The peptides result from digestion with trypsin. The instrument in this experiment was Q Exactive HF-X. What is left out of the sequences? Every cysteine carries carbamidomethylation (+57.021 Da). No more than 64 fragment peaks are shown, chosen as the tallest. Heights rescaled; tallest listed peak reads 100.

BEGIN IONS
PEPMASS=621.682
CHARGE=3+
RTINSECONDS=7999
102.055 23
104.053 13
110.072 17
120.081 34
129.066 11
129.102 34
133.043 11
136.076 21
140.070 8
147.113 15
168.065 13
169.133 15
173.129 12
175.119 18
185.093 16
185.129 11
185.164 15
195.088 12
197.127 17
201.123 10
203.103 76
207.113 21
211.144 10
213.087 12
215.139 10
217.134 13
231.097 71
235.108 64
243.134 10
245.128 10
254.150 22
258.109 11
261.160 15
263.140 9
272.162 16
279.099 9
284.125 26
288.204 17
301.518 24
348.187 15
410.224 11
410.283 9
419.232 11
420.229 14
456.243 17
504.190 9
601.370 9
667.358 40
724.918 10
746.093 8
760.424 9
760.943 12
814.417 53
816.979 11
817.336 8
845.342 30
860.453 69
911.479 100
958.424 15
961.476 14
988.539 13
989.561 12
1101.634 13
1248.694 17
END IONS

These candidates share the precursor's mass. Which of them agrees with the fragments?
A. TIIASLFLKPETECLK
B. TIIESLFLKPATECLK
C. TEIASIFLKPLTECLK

Chosen: C (TEIASIFLKPLTECLK). Matched b and y ion counts: 3 for A, 3 for B and 10 for C.

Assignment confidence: 99%
Fragment matches:
* 102.06 = imm(E)
* 120.08 = imm(F)
* 129.10 = y1-H2O
* 133.04 = imm(C(cam))
* 147.11 = y1
* 203.10 = a2
* 213.09 = b2-H2O
* 231.10 = b2
* 254.15 = internal IAS-H2O
* 272.16 = internal IAS
* 419.23 = internal ASIF
* 420.23 = y3
* 724.92 = y12^2
* 760.42 = y13^2
* 816.98 = y14^2
* 860.45 = y7
* 988.54 = y8
* 1101.63 = y9
* 1248.69 = y10